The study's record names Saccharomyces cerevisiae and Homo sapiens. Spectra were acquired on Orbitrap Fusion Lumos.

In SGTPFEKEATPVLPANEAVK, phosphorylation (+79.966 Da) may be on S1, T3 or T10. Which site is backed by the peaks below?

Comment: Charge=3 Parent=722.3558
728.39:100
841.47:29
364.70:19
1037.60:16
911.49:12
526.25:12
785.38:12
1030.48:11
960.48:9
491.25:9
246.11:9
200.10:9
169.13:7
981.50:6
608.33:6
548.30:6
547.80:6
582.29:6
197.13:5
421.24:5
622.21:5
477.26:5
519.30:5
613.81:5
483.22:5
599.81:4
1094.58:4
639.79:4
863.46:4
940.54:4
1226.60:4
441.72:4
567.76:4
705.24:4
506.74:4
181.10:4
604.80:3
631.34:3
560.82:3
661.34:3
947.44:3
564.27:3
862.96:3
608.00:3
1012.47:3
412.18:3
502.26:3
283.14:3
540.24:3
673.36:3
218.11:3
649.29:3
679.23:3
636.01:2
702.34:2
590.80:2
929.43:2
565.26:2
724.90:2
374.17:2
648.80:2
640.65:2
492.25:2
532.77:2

Checked against b_3 at 246.11 and b_9 at 947.44: T10 fits, no fit for T3. It is T10, and not S1, that fits b_3 at 246.11 and b_9 at 947.44. The position is T10, as in SGTPFEKEAT(ph)PVLPANEAVK.

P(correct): 99%
Ion assignments: 169.13 [internal PV-28] | 197.13 [internal PV] | 218.11 [a_3] | 246.11 [b_3] | 283.14 [internal PAN] | 364.70 [y_7(2+)] | 374.17 [internal PFE] | 412.18 [internal PANE] | 421.24 [y_8(2+)] | 483.22 [internal PANEA] | 502.26 [internal PFEK] | 519.30 [y_10(2+)] | 560.82 [y_11-98(2+)] | 564.27 [b_11-98(2+)] | 582.29 [internal PANEAV] | 613.81 [b_12-98(2+)] | 631.34 [y_6] | 640.65 [y_17(3+)] | 702.34 [internal PFEKEA] | 724.90 [y_14-98(2+)] | 728.39 [y_7] | 841.47 [y_8] | 862.96 [y_16-98(2+)] | 863.46 [y_16-98(2+) iso1] | 929.43 [b_9-18] | 940.54 [y_9] | 947.44 [b_9] | 1030.48 [b_10-98] | 1037.60 [y_10] | 1226.60 [b_12-98]